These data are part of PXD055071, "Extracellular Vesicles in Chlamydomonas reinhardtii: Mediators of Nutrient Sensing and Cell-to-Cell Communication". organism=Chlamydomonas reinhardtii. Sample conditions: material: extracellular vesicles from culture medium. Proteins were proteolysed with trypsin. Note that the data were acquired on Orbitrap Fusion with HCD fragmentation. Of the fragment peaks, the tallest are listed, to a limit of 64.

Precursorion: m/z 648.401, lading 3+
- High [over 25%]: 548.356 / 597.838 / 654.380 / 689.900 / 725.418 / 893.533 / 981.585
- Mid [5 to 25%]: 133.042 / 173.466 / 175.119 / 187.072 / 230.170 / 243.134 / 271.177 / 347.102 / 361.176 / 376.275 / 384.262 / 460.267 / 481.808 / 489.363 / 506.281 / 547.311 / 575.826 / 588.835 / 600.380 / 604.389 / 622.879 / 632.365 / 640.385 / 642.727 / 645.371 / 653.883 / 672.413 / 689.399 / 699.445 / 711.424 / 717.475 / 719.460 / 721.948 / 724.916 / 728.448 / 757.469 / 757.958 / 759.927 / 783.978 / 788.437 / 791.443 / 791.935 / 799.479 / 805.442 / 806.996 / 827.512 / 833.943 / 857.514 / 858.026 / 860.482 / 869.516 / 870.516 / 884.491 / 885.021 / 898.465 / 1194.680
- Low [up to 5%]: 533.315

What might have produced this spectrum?
[TMT6plex]-FEVK[TMT6plex]PGQVVAVVGR
Assignment confidence: 99%

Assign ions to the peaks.
175.119 is y1; 230.170 is intact tag; 481.808 is b4^2; 506.281 is b2; 600.380 is y6; 622.879 is b7^2; 642.727 is prec-NH3^3; 672.413 is b8^2; 699.445 is y7; 719.460 is y12^2; 721.948 is b9^2; 757.469 is b10^2; 783.978 is y13^2; 806.996 is b11^2; 827.512 is y8; 981.585 is y10

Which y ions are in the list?
y1, y6, y7, y8, y10, y12 and y13.

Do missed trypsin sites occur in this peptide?
None were missed.

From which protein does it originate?
ABC transporter, multidrug resistance associated protein (CHLRE_02g097800v5, A0A2K3E226), residues 439 to 452; it is shared, with other genes numbering 1.

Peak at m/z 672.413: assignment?
The peak at m/z 672.413 is b8^2: the first 8 residues (FEVKPGQV), charge 2+.